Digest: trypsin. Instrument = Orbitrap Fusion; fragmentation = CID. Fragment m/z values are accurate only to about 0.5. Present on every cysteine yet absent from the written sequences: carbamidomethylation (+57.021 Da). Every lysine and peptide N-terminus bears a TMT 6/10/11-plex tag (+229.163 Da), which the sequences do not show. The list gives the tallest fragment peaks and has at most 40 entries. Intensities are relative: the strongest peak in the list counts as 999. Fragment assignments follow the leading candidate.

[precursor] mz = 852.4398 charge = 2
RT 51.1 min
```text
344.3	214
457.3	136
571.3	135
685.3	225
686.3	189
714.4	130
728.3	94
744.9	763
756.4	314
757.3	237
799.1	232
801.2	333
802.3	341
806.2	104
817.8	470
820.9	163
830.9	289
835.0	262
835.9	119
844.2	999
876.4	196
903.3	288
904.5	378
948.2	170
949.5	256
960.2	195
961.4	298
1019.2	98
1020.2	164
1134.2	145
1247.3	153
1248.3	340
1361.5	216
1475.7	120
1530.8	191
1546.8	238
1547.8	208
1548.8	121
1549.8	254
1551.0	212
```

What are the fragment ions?
801.2,y8
948.2,y9
1019.2,y10
1247.3,y12
344.3,b1
457.3,b2
571.3,b3
685.3,b4
756.4,b5
903.3,b6
960.2,b7
728.3,a5
844.2,precursor-NH3²⁺

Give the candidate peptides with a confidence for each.
#1 NINNAFGPGTANER, 99%

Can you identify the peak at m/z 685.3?
The peak at m/z 685.3 is the ion b4, which here means the first 4 residues (NINN), charge 1+.

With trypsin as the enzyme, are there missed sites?
Zero.

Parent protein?
Histone-lysine N-methyltransferase SETMAR (SETMAR, Q53H47), residues 371 to 384.